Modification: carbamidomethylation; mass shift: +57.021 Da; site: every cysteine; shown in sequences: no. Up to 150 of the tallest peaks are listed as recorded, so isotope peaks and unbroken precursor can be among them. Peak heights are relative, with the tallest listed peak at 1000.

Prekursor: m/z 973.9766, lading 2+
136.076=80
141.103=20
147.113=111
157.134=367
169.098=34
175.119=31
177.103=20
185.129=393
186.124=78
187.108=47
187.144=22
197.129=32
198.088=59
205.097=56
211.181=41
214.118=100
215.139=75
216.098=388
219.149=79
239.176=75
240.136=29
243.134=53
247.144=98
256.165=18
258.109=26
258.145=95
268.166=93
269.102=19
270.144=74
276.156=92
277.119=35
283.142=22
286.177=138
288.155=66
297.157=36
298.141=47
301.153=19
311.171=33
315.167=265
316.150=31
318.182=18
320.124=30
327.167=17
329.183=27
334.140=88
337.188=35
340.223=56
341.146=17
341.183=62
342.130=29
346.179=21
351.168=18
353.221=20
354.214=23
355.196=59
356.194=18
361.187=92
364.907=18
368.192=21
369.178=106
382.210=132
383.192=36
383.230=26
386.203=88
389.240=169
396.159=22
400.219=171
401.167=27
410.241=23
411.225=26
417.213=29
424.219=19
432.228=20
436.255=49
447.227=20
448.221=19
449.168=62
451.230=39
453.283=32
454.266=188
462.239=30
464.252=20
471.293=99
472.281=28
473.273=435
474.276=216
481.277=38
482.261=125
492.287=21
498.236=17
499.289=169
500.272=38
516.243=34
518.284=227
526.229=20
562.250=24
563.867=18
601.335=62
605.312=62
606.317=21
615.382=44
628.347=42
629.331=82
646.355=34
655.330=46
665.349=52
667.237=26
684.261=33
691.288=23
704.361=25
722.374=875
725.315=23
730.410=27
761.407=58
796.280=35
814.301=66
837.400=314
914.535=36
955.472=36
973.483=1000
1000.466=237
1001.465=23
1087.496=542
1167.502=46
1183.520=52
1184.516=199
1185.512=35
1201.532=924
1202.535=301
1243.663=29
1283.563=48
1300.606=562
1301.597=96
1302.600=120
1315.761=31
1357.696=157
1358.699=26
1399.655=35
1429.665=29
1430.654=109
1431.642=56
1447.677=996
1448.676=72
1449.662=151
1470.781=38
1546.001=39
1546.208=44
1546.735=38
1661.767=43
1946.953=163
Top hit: ALTNVFVNSYDGFELEK selected as M+1 (very likely, 90%)
PTMs: none
Elemental formula: C89H132N20O29
Intensity explained: 72%
Bond coverage: 15 of 16
Precursor neutral mass: 1945.939 Da (M+1 peak)
Peaks accounted for: y1 at 147.113; y2 at 276.156; y3 at 389.240; y4 at 518.284; y5 at 665.349; y6 at 722.374; y7 at 837.400; y8 at 1000.466; y9 at 1087.496; y10 at 1201.532; y11 at 1300.606; y12 at 1447.677; y13 at 1546.735; b2 at 185.129; b3 at 286.177; b4 at 400.219; b5 at 499.289; b6 at 646.355; y2-H2O at 258.145; y4-H2O at 500.272; y6-H2O at 704.361; y10-H2O at 1183.520; y10-NH3 at 1184.516; y12-H2O at 1429.665; y12-NH3 at 1430.654; b3-H2O at 268.166; b4-H2O at 382.210; b4-NH3 at 383.192; b5-H2O at 481.277; b5-NH3 at 482.261; b6-H2O at 628.347; b6-NH3 at 629.331; a2 at 157.134; a5 at 471.293; precursor(2+) at 973.483; int. GF-CO at 177.103; int. NV-CO at 186.124; int. LT-CO at 187.144; int. LT-H2O at 197.129; int. TN-H2O at 198.088; int. GF at 205.097; int. NV at 214.118; int. LT at 215.139; int. TN at 216.098; int. VF-CO at 219.149; int. EL at 243.134; int. VF at 247.144; int. FE at 277.119; int. VNS-H2O at 283.142; int. TNV-H2O at 297.157; int. VNS at 301.153; int. LTN-H2O at 311.171; int. TNV at 315.167; int. DGF at 320.124; int. LTN at 329.183; int. GFE at 334.140; int. NVF at 361.187; int. GFEL at 447.227; int. FVNS at 448.221; int. DGFE at 449.168; int. TNVF at 462.239; Imm-Y at 136.076; y8+i at 1001.465; y10-NH3+i at 1185.512; y10+i at 1202.535; y12+i at 1448.676

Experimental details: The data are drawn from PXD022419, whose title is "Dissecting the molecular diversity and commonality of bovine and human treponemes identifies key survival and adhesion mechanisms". Recorded for this sample: organism: Treponema phagedenis; material: cell pellet. The digestion used trypsin. The mass spectrometer was Q Exactive.